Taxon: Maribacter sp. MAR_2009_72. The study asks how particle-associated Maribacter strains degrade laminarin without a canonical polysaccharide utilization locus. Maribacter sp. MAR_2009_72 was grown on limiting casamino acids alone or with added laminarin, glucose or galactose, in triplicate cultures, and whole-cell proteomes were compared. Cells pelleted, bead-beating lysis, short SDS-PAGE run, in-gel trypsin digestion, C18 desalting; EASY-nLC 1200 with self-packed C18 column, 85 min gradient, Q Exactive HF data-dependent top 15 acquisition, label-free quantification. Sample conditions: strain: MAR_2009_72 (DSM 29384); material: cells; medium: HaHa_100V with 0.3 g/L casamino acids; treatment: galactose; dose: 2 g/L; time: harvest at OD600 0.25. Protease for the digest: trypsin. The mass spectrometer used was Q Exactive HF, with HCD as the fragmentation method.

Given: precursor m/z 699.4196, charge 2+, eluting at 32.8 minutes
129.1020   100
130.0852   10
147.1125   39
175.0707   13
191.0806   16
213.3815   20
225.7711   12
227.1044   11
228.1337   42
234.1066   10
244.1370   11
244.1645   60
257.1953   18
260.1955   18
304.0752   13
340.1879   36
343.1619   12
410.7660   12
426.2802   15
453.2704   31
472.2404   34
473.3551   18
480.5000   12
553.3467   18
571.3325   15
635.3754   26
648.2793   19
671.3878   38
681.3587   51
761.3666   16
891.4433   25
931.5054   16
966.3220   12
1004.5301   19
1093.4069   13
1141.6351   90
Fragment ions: y1 at 147.1125 | y2 at 260.1955 | y8 at 931.5054 | y10 at 1141.6351 | y10 2+ at 571.3325 | y11 2+ at 635.3754 | b2 at 257.1953 | y1-H2O at 129.1020 | y1-NH3 at 130.0852
Best hit: KKPIQEALTELK - 0.90
Formula: C63H112N16O19
Calculated monoisotopic mass: 1396.8290 Da
Mass error: -3.1 ppm
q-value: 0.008
Observed mass: 1396.825 Da
Order taken from the database: P3-I4, Q5-E10